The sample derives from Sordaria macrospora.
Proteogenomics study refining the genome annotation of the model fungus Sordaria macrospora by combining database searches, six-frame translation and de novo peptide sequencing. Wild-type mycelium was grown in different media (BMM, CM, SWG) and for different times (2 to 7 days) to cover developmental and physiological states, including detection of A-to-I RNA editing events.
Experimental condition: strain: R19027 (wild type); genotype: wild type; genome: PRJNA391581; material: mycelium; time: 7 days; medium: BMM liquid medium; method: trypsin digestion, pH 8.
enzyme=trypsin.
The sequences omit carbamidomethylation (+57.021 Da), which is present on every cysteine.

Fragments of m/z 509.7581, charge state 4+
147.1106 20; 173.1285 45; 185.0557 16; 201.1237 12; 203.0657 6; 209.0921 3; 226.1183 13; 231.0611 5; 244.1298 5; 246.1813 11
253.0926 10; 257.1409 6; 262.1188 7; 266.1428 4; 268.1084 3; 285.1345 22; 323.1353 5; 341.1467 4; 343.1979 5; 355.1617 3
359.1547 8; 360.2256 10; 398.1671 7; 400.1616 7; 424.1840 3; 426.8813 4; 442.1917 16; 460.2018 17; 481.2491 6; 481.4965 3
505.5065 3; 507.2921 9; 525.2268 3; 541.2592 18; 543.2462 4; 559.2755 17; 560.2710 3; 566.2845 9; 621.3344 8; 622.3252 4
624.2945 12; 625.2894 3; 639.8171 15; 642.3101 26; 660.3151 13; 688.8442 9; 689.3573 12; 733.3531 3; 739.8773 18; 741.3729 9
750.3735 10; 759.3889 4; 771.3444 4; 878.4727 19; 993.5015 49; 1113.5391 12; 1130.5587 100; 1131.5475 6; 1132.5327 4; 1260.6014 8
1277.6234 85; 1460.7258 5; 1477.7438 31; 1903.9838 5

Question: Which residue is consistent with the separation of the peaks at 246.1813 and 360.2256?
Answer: A gap of 114.0443 fits asparagine (N), residue mass 114.0429.

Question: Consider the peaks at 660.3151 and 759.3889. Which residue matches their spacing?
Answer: Taking the difference yields 99.0738, in agreement with valine (V), residue mass 99.0684.

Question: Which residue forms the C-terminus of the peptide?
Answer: It is lysine (K).

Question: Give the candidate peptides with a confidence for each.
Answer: DDKTVTVFHDKENFNVK - firm, 99%

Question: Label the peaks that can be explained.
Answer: {"y1": 147.1106, "internal TV-CO": 173.1285, "internal TV": 201.1237, "a2": 203.0657, "b2": 231.0611, "internal DK": 244.1298, "y2": 246.1813, "internal HD": 253.0926, "internal FH-CO": 257.1409, "internal NF": 262.1188, "internal FH": 285.1345, "b3-H2O": 341.1467, "y3-NH3": 343.1979, "b3": 359.1547, "y3": 360.2256, "internal FHD": 400.1616, "b4-H2O": 442.1917, "b4": 460.2018, "prec-NH3^4": 505.5065, "y4": 507.2921, "b5-H2O": 541.2592, "b5": 559.2755, "y5": 621.3344, "b6-H2O": 642.3101, "b6": 660.3151, "y11^2": 688.8442, "y6-NH3": 733.3531, "b7-H2O": 741.3729, "y6": 750.3735, "b7": 759.3889, "y7": 878.4727, "y8": 993.5015, "y9-NH3": 1113.5391, "y9": 1130.5587, "y10-NH3": 1260.6014, "y10": 1277.6234, "y12-NH3": 1460.7258, "y12": 1477.7438}

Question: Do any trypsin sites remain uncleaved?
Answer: Count: 2. Location: after K3 and K11.

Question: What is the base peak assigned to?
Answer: The ion at m/z 1130.5587 is y9, corresponding to the last 9 residues (HDKENFNVK), charge 1+.

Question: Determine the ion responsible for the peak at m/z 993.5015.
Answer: The m/z 993.5015 peak is y8, meaning the last 8 residues (DKENFNVK), charge 1+.

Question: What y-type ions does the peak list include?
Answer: y1, y2, y3, y4, y5, y6, y7, y8, y9, y10, y11 and y12.